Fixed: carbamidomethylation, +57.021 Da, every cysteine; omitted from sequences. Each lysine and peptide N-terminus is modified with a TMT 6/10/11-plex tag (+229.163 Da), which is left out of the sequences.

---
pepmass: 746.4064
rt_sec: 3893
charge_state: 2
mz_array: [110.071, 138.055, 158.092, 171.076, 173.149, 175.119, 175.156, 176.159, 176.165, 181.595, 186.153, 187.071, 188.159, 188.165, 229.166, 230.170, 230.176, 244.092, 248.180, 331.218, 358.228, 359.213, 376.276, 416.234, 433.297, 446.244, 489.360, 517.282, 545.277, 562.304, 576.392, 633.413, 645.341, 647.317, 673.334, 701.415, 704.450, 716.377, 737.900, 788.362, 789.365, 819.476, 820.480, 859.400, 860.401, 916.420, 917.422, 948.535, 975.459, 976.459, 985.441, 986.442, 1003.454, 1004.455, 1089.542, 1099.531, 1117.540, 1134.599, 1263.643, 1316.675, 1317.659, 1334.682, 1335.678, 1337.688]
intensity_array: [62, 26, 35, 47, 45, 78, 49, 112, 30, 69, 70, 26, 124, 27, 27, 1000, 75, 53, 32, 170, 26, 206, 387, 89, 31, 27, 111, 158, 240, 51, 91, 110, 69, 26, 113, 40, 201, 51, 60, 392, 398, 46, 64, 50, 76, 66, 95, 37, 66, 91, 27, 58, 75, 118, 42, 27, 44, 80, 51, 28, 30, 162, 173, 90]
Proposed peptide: EGEQDAGSLK, 99%
PTMs: only the fixed ones; Theoretical neutral mass: 1490.7982 Da; Precursor error: +0.0 ppm; Backbone bonds with an ion: 9 of 9; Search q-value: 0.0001; Measured neutral mass: 1490.798 Da; Residues the ladder does not order: none
Assigned peaks: 187.071 [int. GE], 230.170 [intact tag], 244.092 [int. QD], 331.218 [a1], 359.213 [b1], 376.276 [y1], 416.234 [b2], 489.360 [y2], 517.282 [a3], 545.277 [b3], 576.392 [y3], 633.413 [y4], 645.341 [a4], 673.334 [b4], 704.450 [y5], 737.900 [prec-NH3²⁺], 788.362 [b5], 789.365 [b5 M+1], 819.476 [y6], 859.400 [b6], 916.420 [b7], 975.459 [a8], 985.441 [b8-H2O], 1003.454 [b8]

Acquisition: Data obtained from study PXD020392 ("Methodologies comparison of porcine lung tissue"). Organism of origin: Sus scrofa domesticus. Experimental condition: material: lung tissue; tmt mix: control and hydrogen sulfide inhalation lung samples; fraction: fraction 4. Cleavage enzyme: trypsin. Acquired on Orbitrap Fusion Lumos with HCD.